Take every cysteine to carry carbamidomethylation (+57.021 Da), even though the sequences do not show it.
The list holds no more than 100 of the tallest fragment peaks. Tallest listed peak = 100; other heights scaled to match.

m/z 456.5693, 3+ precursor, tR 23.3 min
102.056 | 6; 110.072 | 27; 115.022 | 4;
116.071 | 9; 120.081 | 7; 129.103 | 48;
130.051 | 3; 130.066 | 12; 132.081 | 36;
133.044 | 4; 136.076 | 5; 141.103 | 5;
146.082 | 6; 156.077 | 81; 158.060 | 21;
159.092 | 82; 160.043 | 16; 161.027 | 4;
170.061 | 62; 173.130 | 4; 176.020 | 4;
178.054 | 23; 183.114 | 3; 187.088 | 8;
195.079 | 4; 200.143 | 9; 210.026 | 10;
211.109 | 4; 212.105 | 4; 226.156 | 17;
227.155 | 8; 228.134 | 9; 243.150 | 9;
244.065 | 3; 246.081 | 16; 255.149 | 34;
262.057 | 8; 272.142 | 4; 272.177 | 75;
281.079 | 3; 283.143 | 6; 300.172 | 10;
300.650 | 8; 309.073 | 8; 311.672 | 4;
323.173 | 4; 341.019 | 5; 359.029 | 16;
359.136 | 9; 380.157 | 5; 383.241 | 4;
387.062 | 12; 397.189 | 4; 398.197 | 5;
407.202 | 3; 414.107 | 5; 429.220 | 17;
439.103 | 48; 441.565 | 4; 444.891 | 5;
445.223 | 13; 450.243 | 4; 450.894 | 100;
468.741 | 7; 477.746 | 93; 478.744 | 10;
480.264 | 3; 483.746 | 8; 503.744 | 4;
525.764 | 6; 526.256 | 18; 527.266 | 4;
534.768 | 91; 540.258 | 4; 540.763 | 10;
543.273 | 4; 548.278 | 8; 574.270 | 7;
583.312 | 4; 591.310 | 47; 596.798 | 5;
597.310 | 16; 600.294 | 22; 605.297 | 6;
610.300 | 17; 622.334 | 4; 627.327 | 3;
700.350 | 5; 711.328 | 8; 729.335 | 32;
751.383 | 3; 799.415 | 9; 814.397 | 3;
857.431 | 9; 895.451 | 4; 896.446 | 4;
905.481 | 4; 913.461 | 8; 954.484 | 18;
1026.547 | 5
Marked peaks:
mz,ion
156.077,y1 +H
255.149,y2 +V
383.241,y3 +K
543.273,y4 +C
272.142,y4^2
600.294,y5 +G
300.650,y5^2
729.335,y6 +E
857.431,y7 +K
429.220,y7^2
954.484,y8 +P
477.746,y8^2
534.768,y9^2 +N
591.310,y10^2 +I
300.172,b2 +WI
711.328,y6-H2O
468.741,y8-H2O^2
525.764,y9-H2O^2
526.256,y9-NH3^2
397.189,b3-NH3
622.334,b5-NH3
311.672,b5-NH3^2
751.383,b6-NH3
548.278,b9-H2O^2
272.177,a2
450.894,prec-NH3^3
212.105,int. NP
226.156,int. PK
228.134,int. IN
445.223,int. GCKV
700.350,int. PKEGCK
102.056,imm(E)
110.072,imm(H)
133.044,imm(C(cam))
159.092,imm(W)
Candidates, best first: {"WINPKEGCKVH": "99%"}
Modified residues: only the fixed ones; Elemental formula: C61H94N18O16S; Precursor mass error: +3.3 ppm; Share of listed intensity explained: 58%; Bond coverage: 10 of 10; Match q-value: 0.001; Order not shown by the fragments: none

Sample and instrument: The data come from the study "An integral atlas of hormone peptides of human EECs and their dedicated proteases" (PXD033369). Sample organism: Homo sapiens. There was no protease digestion in this experiment. The instrument was Orbitrap Exploris 480.